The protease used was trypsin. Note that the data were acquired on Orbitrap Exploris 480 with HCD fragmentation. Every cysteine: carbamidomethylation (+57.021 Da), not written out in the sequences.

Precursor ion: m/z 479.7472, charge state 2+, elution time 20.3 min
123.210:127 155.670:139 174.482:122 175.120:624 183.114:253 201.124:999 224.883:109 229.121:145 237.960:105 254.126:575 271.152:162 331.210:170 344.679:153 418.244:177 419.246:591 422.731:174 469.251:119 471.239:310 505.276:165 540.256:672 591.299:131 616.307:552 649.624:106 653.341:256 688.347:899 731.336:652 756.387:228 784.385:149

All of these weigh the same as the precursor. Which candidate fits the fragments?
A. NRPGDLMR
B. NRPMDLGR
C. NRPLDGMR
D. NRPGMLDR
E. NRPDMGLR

(A)

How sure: secure
Ion assignments: y1+ at 175.12, internal-DL-CO at 201.12, internal-DL at 229.12, b2-NH3+ at 254.13, b2+ at 271.15, y6++ at 344.68, y3+ at 419.25, y7++ at 422.73, prec-NH3++ at 471.24, b5+ at 540.26, y5+ at 591.30, b6+ at 653.34, y6+ at 688.35, a7+ at 756.39, b7+ at 784.39